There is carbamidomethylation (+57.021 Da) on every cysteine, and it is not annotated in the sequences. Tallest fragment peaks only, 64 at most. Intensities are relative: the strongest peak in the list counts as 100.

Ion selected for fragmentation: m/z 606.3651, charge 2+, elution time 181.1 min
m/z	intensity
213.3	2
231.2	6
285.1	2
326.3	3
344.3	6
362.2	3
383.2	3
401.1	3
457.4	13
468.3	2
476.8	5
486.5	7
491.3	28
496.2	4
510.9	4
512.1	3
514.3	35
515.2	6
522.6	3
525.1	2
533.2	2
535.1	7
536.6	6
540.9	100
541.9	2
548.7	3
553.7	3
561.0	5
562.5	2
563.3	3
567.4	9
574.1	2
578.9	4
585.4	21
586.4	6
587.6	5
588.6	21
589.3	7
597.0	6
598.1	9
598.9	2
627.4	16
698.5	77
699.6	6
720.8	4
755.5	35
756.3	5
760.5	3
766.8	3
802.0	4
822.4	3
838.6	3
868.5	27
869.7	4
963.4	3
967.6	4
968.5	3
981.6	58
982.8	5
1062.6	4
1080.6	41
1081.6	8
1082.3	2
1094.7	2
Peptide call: IEDGVLQILVL, probability 99%
PTMs: none
Calculated mass: 1210.7173 Da
Intensity explained: 56%
Bonds covered: 6 of 10
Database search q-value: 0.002
Termini: one end was not made by the enzyme
Order not shown by the fragments: I1-V5
Assignments:
m/z 213.3: y2-H2O
m/z 231.2: y2
m/z 326.3: y3-H2O
m/z 344.3: y3
m/z 457.4: y4
m/z 514.3: b5
m/z 515.2: b5 iso1
m/z 567.4: y5-H2O
m/z 585.4: y5
m/z 586.4: y5 iso1
m/z 627.4: b6
m/z 698.5: y6
m/z 699.6: y6 iso1
m/z 755.5: b7
m/z 756.3: b7 iso1
m/z 868.5: b8
m/z 981.6: b9
m/z 982.8: b9 iso1
m/z 1062.6: b10-H2O
m/z 1080.6: b10

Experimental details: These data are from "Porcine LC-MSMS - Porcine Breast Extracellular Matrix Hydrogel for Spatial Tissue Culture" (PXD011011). Source organism: Sus scrofa domesticus. Recorded for this sample: material: decellularized breast fatty tissue extracellular matrix. Proteins were cut into peptides with trypsin. The mass spectrometer was LTQ Orbitrap Elite. MS2 resolution: low (0.5 m/z tolerance).